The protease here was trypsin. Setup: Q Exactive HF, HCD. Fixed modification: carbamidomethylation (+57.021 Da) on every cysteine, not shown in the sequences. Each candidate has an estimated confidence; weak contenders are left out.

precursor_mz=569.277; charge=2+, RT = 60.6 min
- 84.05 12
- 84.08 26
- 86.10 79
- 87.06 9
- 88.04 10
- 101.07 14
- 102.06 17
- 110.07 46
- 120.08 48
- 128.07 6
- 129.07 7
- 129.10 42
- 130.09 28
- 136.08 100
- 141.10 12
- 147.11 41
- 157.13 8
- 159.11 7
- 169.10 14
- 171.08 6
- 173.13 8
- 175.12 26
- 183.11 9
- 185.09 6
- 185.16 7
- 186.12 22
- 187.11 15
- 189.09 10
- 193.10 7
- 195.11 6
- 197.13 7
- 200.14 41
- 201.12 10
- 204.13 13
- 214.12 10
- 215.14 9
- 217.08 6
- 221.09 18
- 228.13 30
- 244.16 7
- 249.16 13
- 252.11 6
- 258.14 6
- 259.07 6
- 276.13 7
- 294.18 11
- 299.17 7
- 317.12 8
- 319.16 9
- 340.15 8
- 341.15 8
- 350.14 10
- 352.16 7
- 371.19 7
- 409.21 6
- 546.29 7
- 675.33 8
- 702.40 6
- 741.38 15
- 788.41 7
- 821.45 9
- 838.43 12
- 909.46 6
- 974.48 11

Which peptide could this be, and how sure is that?
YGEIENLDGK [very strong, 99%]

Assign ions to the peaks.
y1 147.11; y2 204.13; y3 319.16; y5 546.29; y6 675.33; y7 788.41; y9 974.48; b2 221.09; b3 350.14; y1-18 129.10; y1-17 130.09; y2-18 186.12; y2-17 187.11; a2 193.10; Imm-E-18 84.05; Imm-K-17 84.08; Imm-L/I 86.10; Imm-N 87.06; Imm-D 88.04; Imm-E 102.06; Imm-Y 136.08

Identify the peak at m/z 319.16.
The identity of the m/z 319.16 peak is y3: the last 3 residues (DGK), charge 1+.

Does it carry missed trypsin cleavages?
None present.

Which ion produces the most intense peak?
The annotation at m/z 136.08 is Imm-Y, which stands for the immonium ion of tyrosine.

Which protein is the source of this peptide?
Uncharacterized protein (CELE_F17C11.11, Q9BI97, Caenorhabditis elegans), residues 228 to 237.